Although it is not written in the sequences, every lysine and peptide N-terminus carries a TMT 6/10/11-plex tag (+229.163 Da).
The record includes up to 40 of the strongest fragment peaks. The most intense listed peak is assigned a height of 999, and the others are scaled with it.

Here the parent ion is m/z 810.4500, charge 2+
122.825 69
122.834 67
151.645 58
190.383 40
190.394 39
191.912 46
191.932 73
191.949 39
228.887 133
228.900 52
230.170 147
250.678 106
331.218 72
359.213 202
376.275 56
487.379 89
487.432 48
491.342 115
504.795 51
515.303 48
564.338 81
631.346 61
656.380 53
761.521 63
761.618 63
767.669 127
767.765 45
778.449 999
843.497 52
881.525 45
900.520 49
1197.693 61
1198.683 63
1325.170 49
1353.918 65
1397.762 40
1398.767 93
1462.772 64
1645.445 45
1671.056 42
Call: EPSLGPVM(ox)GMK
Conf.: highly likely, 85%
Also possible: anything else, less likely, 15%
Elemental formula: C65[13C]8H124N14[15N]2O20S2
Monoisotopic mass: 1618.8828 Da
Bond coverage: 4 of 10
From protein: Formate--tetrahydrofolate ligase (fhs, A0AAP8J335)
Residues: 97-107
Peaks accounted for: 778.449 precursor-CH4SO 2+, 359.213 b1, 230.170 tag ion, 564.338 y3, 331.218 a1, 1197.693 y10-CH4SO, 631.346 y10 2+, 376.275 y1, 656.380 b4, 843.497 y6-CH4SO, 900.520 y7-CH4SO, 515.303 a3

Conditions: The sample analysed here came from Lacticaseibacillus rhamnosus. Vesicles lysed in 8 M urea, reduced with DTT, alkylated with iodoacetamide, trypsin digested, C18 desalted, TMT 6-plex labelled and pooled; nano-LC on PepMap C18 50 cm, 180 min gradient, Orbitrap Exploris 480. Recorded for this sample: strain: BS-Pro-8 (KCTC 15876BP); material: bacterial vesicles (extracellular vesicles and cell-derived vesicles, pooled); method: TMT 6-plex, nano-LC C18, Orbitrap Exploris 480; tmt channels: extracellular vesicles and cell-derived vesicles. The proteins underwent trypsin digestion. Peptide fragmentation: HCD.